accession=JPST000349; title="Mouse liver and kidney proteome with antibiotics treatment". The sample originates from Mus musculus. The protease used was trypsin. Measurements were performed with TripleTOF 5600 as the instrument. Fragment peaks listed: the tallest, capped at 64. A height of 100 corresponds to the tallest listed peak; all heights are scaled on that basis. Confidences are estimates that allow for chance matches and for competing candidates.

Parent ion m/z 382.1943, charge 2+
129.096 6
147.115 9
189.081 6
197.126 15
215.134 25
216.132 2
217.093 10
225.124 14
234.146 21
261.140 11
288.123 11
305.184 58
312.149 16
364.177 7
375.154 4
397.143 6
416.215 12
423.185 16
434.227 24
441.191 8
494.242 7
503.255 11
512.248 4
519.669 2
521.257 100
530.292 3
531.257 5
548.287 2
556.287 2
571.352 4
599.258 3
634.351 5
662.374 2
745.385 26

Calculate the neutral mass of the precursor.
It comes to 762.374 Da, via (m/z − 1.00728) × 2.

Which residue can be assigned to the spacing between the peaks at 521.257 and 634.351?
The residue mass of leucine or isoleucine (L/I) is 113.084, which matches the gap of 113.094.

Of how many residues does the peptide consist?
Peptide length = 7 residues.

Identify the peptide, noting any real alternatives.
ELSEASK
Estimated confidence: very high

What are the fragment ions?
521.26 is y5; 305.18 is y3; 434.23 is y4; 234.15 is y2; 225.12 is b2-H2O; 416.22 is y4-H2O; 288.12 is int SEA; 503.26 is y5-H2O; 147.12 is y1; 441.19 is b4-H2O; 634.35 is y6; 375.15 is int SEAS; 512.25 is b5-H2O; 599.26 is b6-H2O; 216.13 is y2-H2O

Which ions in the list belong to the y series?
y1, y2, y3, y4, y5 and y6.

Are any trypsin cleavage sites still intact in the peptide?
Missed cleavages: none.

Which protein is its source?
Acyl-coenzyme A synthetase ACSM2, mitochondrial (Acsm2, Q8K0L3), residues 85 to 91 (shared; other genes: 1).

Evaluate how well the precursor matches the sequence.
Theory gives m/z 382.1953; the error is then -2.5 ppm.